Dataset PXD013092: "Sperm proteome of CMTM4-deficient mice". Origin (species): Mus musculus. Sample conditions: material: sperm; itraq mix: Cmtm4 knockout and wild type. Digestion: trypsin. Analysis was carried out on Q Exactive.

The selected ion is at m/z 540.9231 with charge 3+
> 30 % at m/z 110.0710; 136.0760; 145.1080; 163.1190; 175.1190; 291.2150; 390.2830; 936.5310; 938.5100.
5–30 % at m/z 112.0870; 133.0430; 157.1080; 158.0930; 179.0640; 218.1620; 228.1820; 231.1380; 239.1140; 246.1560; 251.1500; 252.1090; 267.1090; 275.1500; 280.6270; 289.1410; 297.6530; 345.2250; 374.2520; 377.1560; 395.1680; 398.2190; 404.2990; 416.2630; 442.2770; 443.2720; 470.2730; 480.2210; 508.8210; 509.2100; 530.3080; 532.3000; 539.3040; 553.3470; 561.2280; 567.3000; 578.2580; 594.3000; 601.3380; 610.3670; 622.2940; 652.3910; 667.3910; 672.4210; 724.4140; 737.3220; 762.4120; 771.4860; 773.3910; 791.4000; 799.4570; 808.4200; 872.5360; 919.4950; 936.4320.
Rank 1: HEQNIDC[Carbamidomethyl]GGGYVK[iTRAQ4plex] (confidence 99%)
PTMs: carbamidomethylation on C7 and an iTRAQ 4-plex tag on K13
Matched intensity: 37%
Bond coverage: 11 of 12
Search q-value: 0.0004
Neutral mass: 1619.747 Da
Order taken from the database: H1-E2
Ion assignments: 291.2150 y1+ | 390.2830 y2+ | 136.0760 imm Y | 145.1080 whole tag | 110.0710 imm H | 509.2100 b4+ | 267.1090 b2+ | 377.1560 b3-H2O+ | 724.4140 y6+ | 133.0430 imm C(cam) | 737.3220 b6+ | 667.3910 y5+ | 622.2940 b5+ | 553.3470 y3+ | 610.3670 y4+ | 395.1680 b3+ | 594.3000 a5+ | 239.1140 a2+